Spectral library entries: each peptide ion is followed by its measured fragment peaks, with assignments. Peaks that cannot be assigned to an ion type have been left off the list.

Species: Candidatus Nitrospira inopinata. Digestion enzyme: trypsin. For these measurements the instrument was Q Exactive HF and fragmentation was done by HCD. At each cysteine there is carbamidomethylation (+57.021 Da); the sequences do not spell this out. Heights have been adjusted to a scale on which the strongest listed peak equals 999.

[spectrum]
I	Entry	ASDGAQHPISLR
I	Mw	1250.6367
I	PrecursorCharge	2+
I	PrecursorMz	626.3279
ProductMz	Abund	Annotation
101.072	46	imm(Q)
110.072	181	imm(H)
112.087	38	imm(R-NH3)
131.082	47	a2
158.092	30	y1-NH3
159.077	55	b2
175.119	321	y1
200.103	36	internal AQ
244.093	40	internal DGA
256.093	40	b3-H2O
260.088	50	internal SDG
288.203	33	y2
313.115	44	b4-H2O
331.126	99	b4
361.720	102	y6++
374.168	51	a5
375.236	118	y3
384.152	51	b5-H2O
394.184	32	internal GAQH
402.163	70	b5
416.744	32	y7-H2O++
417.238	39	y7-NH3++
481.266	28	y9-NH3++
488.319	43	y4
489.779	194	y9++
512.212	27	b6-H2O
530.221	38	b6
547.292	82	y10++
568.345	36	y5-NH3
582.296	30	y11-NH3++
585.373	999	y5
590.808	91	y11++
617.325	147	prec-H2O++
639.285	126	a7
649.270	31	b7-H2O
667.280	140	b7
722.432	401	y6
833.467	35	y7-NH3
850.492	132	y7
877.410	33	b9
904.509	73	y8-NH3
921.531	34	y8
978.550	72	y9
1093.578	46	y10
Posterior probability: 99%

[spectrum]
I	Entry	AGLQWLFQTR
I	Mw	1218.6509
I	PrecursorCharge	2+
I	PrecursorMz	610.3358
ProductMz	Abund	Annotation
86.097	960	imm(L/I)
101.072	238	a2
120.081	67	imm(F)
129.066	32	b2
143.118	81	internal GL-CO
158.093	26	y1-NH3
159.092	40	imm(W)
171.113	66	internal GL
175.119	170	y1
214.155	30	a3
242.150	405	b3
259.141	34	y2-NH3
272.176	30	internal WL-CO
276.135	38	internal FQ
276.167	128	y2
287.151	47	internal QW-CO
299.172	78	internal GLQ
300.172	43	internal WL
315.146	52	internal QW
342.214	31	a4
353.183	20	b4-NH3
370.209	90	b4
386.215	19	y3-H2O
387.199	41	y3-NH3
404.226	172	y3
428.230	50	internal LQW
480.757	241	y7-H2O++
528.294	28	a5
534.267	44	y4-NH3
539.262	27	b5-NH3
551.295	636	y4
556.289	50	b5
647.352	24	y5-NH3
664.379	684	y5
833.433	47	y6-NH3
850.458	999	y6
960.506	22	y7-H2O
961.491	153	y7-NH3
978.517	270	y7
Posterior probability: 99%

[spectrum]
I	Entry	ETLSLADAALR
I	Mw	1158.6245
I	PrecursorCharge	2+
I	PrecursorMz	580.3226
ProductMz	Abund	Annotation
86.097	999	imm(L/I)
102.056	60	a1
143.082	91	internal AA
173.129	214	internal LS-CO
175.119	322	y1
183.113	118	internal LS-H2O
187.144	95	internal TL-CO
201.124	183	internal LS
203.103	177	a2
213.087	412	b2-H2O
215.140	64	internal TL
231.098	202	b2
258.109	44	internal ADA
288.204	51	y2
326.171	165	b3-H2O
329.146	57	internal ADAA
359.241	68	y3
413.204	182	b4-H2O
430.278	475	y4
545.305	360	y5
616.342	892	y6
729.429	405	y7
798.447	44	y8-H2O
816.458	761	y8
929.543	269	y9
Posterior probability: 99%

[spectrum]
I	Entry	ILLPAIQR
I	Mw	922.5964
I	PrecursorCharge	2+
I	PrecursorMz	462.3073
ProductMz	Abund	Annotation
70.066	193	imm(P)
84.045	25	imm(Q-NH3)
86.097	999	imm(L/I)
112.087	17	imm(R-NH3)
141.102	55	internal PA-CO
158.093	24	y1-NH3
169.097	102	internal PA
175.119	173	y1
199.181	600	a2
227.176	716	b2
282.182	34	internal LPA
286.152	28	y2-NH3
292.680	408	y5++
303.178	22	y2
349.222	35	y6++
410.241	22	internal PAIQ
416.263	61	y3
487.300	131	y4
567.326	50	y5-NH3
584.352	966	y5
680.409	19	y6-NH3
697.437	281	y6
810.518	55	y7
Posterior probability: 99%

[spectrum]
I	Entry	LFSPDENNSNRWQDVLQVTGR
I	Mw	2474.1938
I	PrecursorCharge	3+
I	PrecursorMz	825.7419
ProductMz	Abund	Annotation
175.119	168	y1
185.093	84	internal SP
213.088	343	internal PD
233.166	603	a2
235.109	65	internal FS
242.150	54	internal LQ
261.160	331	b2
333.189	73	y3
348.193	89	b3
432.257	76	y4
560.318	142	y5
673.402	169	y6
710.012	366	y18+++
736.393	82	y12++
772.470	267	y7
779.907	122	y13++
836.932	154	y14++
887.499	121	y8
893.953	296	y15++
949.472	62	y16-H2O++
949.960	96	y16-NH3++
958.474	514	y16++
1007.473	109	y17-NH3++
1015.555	61	y9
1015.987	404	y17++
1056.006	86	y18-NH3++
1064.514	999	y18++
1099.027	68	y19-H2O++
1099.516	132	y19-NH3++
1108.031	978	y19++
1181.567	158	y20++
Posterior probability: 99%

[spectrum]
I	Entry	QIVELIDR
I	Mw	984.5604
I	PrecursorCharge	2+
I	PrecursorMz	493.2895
ProductMz	Abund	Annotation
72.082	984	imm(V)
84.045	94	imm(E-H2O)
86.097	456	imm(L/I)
101.072	82	a1
102.056	60	imm(E)
112.087	38	imm(R-NH3)
158.093	41	y1-NH3
175.119	681	y1
185.165	304	internal IV-CO
201.124	135	internal VE-CO
213.160	123	internal IV
214.155	659	a2
215.140	38	internal EL-CO
224.140	363	b2-H2O
225.124	76	b2-NH3
229.119	313	internal VE
242.150	155	b2
243.134	41	internal EL
273.120	102	y2-NH3
290.146	178	y2
323.208	89	b3-H2O
324.192	159	b3-NH3
342.203	155	internal IVE
386.204	48	y3-NH3
403.231	326	y3
452.251	72	b4-H2O
453.234	54	b4-NH3
484.283	570	prec-H2O++
516.315	657	y4
565.334	45	b5-H2O
627.347	182	y5-H2O
645.358	692	y5
744.426	999	y6
857.512	49	y7
Posterior probability: 99%